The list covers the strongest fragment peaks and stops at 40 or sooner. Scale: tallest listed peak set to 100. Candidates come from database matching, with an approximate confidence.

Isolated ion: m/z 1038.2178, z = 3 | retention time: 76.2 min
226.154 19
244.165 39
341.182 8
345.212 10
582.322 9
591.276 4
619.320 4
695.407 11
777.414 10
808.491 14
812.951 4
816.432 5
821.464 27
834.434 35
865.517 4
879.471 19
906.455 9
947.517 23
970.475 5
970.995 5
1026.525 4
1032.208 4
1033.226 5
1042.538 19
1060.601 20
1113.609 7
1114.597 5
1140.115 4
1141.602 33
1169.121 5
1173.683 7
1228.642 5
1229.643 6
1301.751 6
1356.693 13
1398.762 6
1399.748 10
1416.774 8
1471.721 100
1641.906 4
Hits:
1. AYLRDFIYVSQDPKDQLLLGPTYATPK 0.99
Theoretical neutral mass: 3111.6281 Da | Intensity explained: 92% | Protein: Trifunctional enzyme subunit beta, mitochondrial (Hadhb, Q60587) | Residues: 336-362 | Observed mass: 3111.632 Da | Residues whose order the peaks leave open: A1-D5, F6-I7, P13-K14, P21-A24, P26-K27
Explained peaks:
- y2-H2O, 226.15
- y2, 244.17
- int. DPK, 341.18
- y3, 345.21
- int. PKDQL, 582.32
- b5, 619.32
- int. PKDQLL, 695.41
- y7, 777.41
- y15-NH3(2+), 812.95
- y8-H2O, 816.43
- y15(2+), 821.46
- y8, 834.43
- b7, 879.47
- b15(2+), 906.46
- y9, 947.52
- b16(2+), 970.48
- precursor-H2O(3+), 1032.21
- b8, 1042.54
- y10, 1060.60
- a9, 1113.61
- b19(2+), 1140.12
- b9, 1141.60
- y11, 1173.68
- b10, 1228.64
- b10+i, 1229.64
- y12, 1301.75
- b11, 1356.69
- y13-H2O, 1398.76
- y13-NH3, 1399.75
- y13, 1416.77
- b12, 1471.72
- y15, 1641.91

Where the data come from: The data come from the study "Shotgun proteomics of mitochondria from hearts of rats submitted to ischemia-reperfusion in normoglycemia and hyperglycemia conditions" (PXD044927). The sample material stems from Rattus norvegicus. The sample: material: cardiac mitochondria; treatment: ex vivo ischemia-reperfusion; medium: hyperglycemic Krebs-Henseleit buffer. The peptides come from proteins digested with trypsin. Data were collected on Q Exactive HF.